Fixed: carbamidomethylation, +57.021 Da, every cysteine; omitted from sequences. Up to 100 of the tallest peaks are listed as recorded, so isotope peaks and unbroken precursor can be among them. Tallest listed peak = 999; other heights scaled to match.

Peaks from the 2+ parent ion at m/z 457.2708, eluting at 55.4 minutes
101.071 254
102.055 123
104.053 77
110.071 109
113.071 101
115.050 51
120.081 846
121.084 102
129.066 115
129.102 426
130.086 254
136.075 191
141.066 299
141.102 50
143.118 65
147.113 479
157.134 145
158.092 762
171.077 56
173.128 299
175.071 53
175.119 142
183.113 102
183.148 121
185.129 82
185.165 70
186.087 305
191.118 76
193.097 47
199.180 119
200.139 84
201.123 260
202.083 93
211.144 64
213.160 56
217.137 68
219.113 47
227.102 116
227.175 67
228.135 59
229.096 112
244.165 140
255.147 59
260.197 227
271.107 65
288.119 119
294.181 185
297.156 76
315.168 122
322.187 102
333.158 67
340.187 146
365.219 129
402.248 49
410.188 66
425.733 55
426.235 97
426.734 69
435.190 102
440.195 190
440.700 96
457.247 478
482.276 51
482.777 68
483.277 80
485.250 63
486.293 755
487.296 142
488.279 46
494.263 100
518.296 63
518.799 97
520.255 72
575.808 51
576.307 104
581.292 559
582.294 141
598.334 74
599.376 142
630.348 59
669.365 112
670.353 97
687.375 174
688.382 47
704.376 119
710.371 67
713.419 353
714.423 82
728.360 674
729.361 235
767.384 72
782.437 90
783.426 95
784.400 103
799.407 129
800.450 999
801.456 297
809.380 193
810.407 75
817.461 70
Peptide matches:
- ISNLPELK	confident
Mods: none
Precursor mass error: -1.1 ppm
Explained intensity: 33%
Bonds covered: 6 of 7
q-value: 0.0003
Neutral mass: 912.527 Da
Order not shown by the fragments: P5-E6
Assignments: y7 = 800.450 | y4 = 486.293 | y1 = 147.113 | y1-H2O = 129.102 | y6 = 713.419 | a2 = 173.128 | y7 isotope = 801.456 | b2 = 201.123 | y1-NH3 = 130.086 | y2 = 260.197 | LPE internal = 340.187 | y5 = 599.376 | y4 isotope = 487.296 | E immonium = 102.055 | b3 = 315.168 | b2-H2O = 183.113 | y7-NH3 = 783.426 | y7-H2O = 782.437 | y6 isotope = 714.423 | b3-H2O = 297.156
Another precursor seems to contribute: NAFSEAFK (2+), giving b2 = 186.087 | y2 = 294.181 | b3 = 333.158 | y3 = 365.219 | y4 = 494.263 | y5 = 581.292 | y6 = 728.360

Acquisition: The protease used was trypsin. Acquisition details: instrument Orbitrap Exploris 480, fragmentation HCD.